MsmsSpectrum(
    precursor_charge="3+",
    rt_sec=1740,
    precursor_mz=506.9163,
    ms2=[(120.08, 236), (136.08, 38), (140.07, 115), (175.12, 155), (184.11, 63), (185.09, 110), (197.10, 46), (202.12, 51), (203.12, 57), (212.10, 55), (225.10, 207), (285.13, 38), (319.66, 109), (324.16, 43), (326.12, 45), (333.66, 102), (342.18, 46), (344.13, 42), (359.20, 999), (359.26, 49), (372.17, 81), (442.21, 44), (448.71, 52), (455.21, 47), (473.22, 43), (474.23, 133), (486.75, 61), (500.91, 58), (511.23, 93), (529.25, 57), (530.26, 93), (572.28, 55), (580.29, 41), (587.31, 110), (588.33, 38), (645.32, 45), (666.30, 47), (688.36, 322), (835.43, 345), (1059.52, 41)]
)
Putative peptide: QTMVSHFTIDPSR
Confidence in the match: 0.99
Other possibilities: none close
Precursor mass error: -1.7 ppm
Explained intensity: 80%
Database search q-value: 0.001
Measured neutral mass: 1517.727 Da
Peptide ends: one end was not made by the enzyme
Fragment matches: y1 +R = 175.12, y3 +PS = 359.20, y4 +D = 474.23, y5 +I = 587.31, y6 +T = 688.36, y7 +F = 835.43, y8++ +H = 486.75, y9 +S = 1059.52, y9++ = 530.26, y11++ +MV = 645.32, b2-H2O = 212.10, b3-NH3 = 344.13, b4-H2O = 442.21, b5-H2O = 529.25, b6-H2O = 666.30, b6-H2O++ = 333.66, a2 = 202.12, precursor-H2O+++ = 500.91, int PS = 185.09, int SH-CO = 197.10, int SH = 225.10, int HF = 285.13, int SHF = 372.17, int MVSH = 455.21, imm. F = 120.08

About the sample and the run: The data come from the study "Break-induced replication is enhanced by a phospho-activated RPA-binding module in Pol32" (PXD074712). Organisms in this study: Escherichia coli and Saccharomyces cerevisiae. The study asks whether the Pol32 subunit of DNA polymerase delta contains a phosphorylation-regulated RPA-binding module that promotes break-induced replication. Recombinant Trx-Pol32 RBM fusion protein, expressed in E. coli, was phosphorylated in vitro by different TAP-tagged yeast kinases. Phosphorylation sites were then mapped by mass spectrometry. The proteins were cleaved with trypsin. The peptide ions were fragmented by HCD; the mass spectrometer was Orbitrap Exploris 480.